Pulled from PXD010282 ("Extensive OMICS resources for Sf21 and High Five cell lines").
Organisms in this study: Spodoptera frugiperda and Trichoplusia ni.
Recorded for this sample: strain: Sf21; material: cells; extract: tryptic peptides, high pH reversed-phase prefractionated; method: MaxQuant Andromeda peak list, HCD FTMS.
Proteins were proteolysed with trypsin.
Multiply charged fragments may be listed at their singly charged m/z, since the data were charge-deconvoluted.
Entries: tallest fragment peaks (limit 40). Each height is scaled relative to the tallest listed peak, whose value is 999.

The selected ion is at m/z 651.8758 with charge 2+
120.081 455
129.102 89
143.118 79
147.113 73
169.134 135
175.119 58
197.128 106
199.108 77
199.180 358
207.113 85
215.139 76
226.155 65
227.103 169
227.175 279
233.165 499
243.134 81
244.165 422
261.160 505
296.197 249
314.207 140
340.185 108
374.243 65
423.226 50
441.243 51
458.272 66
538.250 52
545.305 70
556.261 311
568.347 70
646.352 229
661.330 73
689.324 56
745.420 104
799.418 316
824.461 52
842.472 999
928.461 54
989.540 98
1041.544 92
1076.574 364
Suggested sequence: ILSFPVTSPVSR - 0.99
Mods: none
Formula: C60H99N15O17
Error: +2.1 ppm
Intensity explained: 52%
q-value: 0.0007
Observed mass: 1301.737 Da
Residues whose order the peaks leave open: P9-S11
Annotated peaks:
120.081 455 <Imm-F>
129.102 89 <?>
143.118 79 <?>
147.113 73 <?>
169.134 135 <internal PV-CO>
175.119 58 <y1>
197.128 106 <internal PV>
199.108 77 <?>
199.180 358 <a2>
207.113 85 <?>
215.139 76 <?>
226.155 65 <?>
227.103 169 <?>
227.175 279 <b2>
233.165 499 <?>
243.134 81 <?>
244.165 422 <?>
261.160 505 <?>
296.197 249 <b3-H2O>
314.207 140 <b3>
340.185 108 <?>
374.243 65 <?>
423.226 50 <?>
441.243 51 <y4-NH3>
458.272 66 <y4>
538.250 52 <?>
545.305 70 <y5>
556.261 311 <?>
568.347 70 <?>
646.352 229 <y6>
661.330 73 <?>
689.324 56 <?>
745.420 104 <y7>
799.418 316 <?>
824.461 52 <y8-H2O>
842.472 999 <y8>
928.461 54 <?>
989.540 98 <y9>
1041.544 92 <?>
1076.574 364 <y10>